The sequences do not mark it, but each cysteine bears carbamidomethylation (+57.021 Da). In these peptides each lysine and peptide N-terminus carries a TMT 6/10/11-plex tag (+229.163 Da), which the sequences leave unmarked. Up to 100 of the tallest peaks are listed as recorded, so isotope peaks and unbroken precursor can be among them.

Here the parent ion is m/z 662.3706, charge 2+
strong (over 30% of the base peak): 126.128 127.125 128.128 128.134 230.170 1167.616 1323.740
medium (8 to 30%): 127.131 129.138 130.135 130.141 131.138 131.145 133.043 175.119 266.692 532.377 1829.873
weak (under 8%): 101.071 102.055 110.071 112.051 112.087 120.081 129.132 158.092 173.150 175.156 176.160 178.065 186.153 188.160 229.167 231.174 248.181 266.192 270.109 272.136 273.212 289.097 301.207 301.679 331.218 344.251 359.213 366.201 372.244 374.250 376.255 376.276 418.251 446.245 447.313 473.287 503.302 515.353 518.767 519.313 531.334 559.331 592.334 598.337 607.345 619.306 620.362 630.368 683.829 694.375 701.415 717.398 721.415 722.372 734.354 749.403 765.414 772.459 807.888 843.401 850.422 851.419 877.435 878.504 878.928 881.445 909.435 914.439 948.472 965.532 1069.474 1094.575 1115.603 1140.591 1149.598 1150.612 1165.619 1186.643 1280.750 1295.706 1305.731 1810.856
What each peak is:
ion	m/z
immonium E	102.055
reporter	126.128
reporter	127.125
reporter	127.131
reporter	128.128
reporter	128.134
reporter	129.132
reporter	129.138
reporter	130.135
reporter	130.141
reporter	131.138
reporter	131.145
immonium C(cam)	133.043
tag ion	230.170
tag ion isotope	231.174
a1	331.218
b1	359.213
y1	376.276
a2	418.251
b2	446.245
y2	447.313
a3	531.334
b3	559.331
y3	607.345
b4	630.368
y4	694.375
b5	717.398
y5	765.414
b6	877.435
y6	878.504
b7	948.472
y7	965.532
precursor	1323.740
Candidate sequences:
- ESLASCAK [strong, 90%]
Mods: only the fixed ones
Formula: C50[13C]8H100N12[15N]2O18S
Precursor error: -0.3 ppm
Matched intensity: 69%
Cleavages seen: 7 of 7
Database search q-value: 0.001
From protein: A-kinase anchor protein 13 (AKAP13, Q12802)
Taxon: Homo sapiens
Precursor neutral mass: 1322.727 Da

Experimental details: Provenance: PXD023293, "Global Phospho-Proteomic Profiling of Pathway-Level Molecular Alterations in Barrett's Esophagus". The sample under study is from Homo sapiens. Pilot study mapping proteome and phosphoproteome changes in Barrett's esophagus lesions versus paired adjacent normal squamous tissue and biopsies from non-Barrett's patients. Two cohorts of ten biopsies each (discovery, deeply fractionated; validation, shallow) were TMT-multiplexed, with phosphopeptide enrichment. Sample details: material: esophageal biopsy; multiplexed: Barrett's esophagus, paired adjacent normal and non-Barrett's control biopsies. Proteins were subjected to digestion with trypsin. Recorded on Q Exactive HF-X. Fragments with a clear isotope pattern were recalculated as singly charged ions.